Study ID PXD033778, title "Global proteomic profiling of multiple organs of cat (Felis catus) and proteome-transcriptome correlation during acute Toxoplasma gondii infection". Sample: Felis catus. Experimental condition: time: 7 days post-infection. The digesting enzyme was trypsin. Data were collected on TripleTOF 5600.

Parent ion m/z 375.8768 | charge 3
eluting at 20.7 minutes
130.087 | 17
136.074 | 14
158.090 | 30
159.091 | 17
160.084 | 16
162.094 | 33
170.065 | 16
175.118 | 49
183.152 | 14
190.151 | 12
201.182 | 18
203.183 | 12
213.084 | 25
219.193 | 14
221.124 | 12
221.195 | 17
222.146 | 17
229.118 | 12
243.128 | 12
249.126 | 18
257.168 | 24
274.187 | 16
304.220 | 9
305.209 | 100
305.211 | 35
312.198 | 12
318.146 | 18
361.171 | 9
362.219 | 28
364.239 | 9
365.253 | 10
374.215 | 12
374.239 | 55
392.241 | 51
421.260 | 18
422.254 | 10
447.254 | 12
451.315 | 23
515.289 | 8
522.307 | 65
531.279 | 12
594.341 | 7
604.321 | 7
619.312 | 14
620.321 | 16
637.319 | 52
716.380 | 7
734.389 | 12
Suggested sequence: (+304.21)-SPDTFVR, probability 0.99
Formula: C43[13C]7H80N13[15N]O15; Cleavages seen: 6 of 6; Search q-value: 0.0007; Protein match: Electron transfer flavoprotein subunit alpha, mitochondrial (ETFA, A0ABI7Y222); Protein's organism: Felis catus; Measured neutral mass: 1124.609 Da
Fragment annotation:
130.087 | 17 (?)
136.074 | 14 (?)
158.090 | 30 (y1-NH3)
159.091 | 17 (?)
160.084 | 16 (?)
162.094 | 33 (?)
170.065 | 16 (?)
175.118 | 49 (y1)
183.152 | 14 (?)
190.151 | 12 (?)
201.182 | 18 (?)
203.183 | 12 (?)
213.084 | 25 (?)
219.193 | 14 (?)
221.124 | 12 (?)
221.195 | 17 (?)
222.146 | 17 (?)
229.118 | 12 (?)
243.128 | 12 (?)
249.126 | 18 (?)
257.168 | 24 (?)
274.187 | 16 (y2)
304.220 | 9 (?)
305.209 | 100 (?)
305.211 | 35 (tag ion)
312.198 | 12 (?)
318.146 | 18 (?)
361.171 | 9 (?)
362.219 | 28 (?)
364.239 | 9 (?)
365.253 | 10 (?)
374.215 | 12 (?)
374.239 | 55 (?)
392.241 | 51 (b1)
421.260 | 18 (y3)
422.254 | 10 (?)
447.254 | 12 (?)
451.315 | 23 (?)
515.289 | 8 (?)
522.307 | 65 (y4)
531.279 | 12 (?)
594.341 | 7 (?)
604.321 | 7 (b3)
619.312 | 14 (y5-H2O)
620.321 | 16 (?)
637.319 | 52 (y5)
716.380 | 7 (y6-H2O)
734.389 | 12 (y6)